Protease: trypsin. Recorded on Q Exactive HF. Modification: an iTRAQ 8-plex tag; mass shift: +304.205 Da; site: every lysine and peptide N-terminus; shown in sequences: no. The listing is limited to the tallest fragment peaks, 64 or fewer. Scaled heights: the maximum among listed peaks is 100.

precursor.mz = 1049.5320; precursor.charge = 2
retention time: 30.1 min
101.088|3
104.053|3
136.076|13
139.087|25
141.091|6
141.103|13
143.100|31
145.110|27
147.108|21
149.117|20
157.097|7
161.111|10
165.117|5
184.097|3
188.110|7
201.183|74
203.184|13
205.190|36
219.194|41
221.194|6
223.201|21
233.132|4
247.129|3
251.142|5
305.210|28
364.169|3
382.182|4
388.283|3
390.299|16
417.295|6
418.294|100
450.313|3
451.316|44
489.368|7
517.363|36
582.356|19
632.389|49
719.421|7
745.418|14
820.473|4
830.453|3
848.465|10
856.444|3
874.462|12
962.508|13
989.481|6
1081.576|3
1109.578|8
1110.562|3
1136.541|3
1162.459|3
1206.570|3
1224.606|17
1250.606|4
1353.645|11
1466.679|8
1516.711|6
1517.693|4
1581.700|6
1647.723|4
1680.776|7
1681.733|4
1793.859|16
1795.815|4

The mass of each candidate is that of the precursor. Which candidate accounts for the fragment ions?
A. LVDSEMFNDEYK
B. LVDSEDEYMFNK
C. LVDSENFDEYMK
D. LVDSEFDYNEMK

C; LVDSENFDEYMK. b and y ion matches: 11 for A, 11 for B, 21 for C and 14 for D.

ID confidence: 99%
Ions assigned: {"y1 +K": 451.316, "y2 +M": 582.356, "y3 +Y": 745.418, "y4 +E": 874.462, "y5 +D": 989.481, "y6 +F": 1136.541, "y7 +N": 1250.606, "y9 +SE": 1466.679, "y10 +D": 1581.700, "y11 +V": 1680.776, "b1 +L": 418.294, "b2 +V": 517.363, "b3 +D": 632.389, "b4 +S": 719.421, "b5 +E": 848.465, "b6 +N": 962.508, "b7 +F": 1109.578, "b8 +D": 1224.606, "b9 +E": 1353.645, "b10 +Y": 1516.711, "b11 +M": 1647.723, "y4-H2O": 856.444, "b5-H2O": 830.453, "b8-H2O": 1206.570, "a1": 390.299, "a2": 489.368, "a5": 820.473, "a7": 1081.576, "Imm-M": 104.053, "Imm-Y": 136.076, "tag ion": 305.210}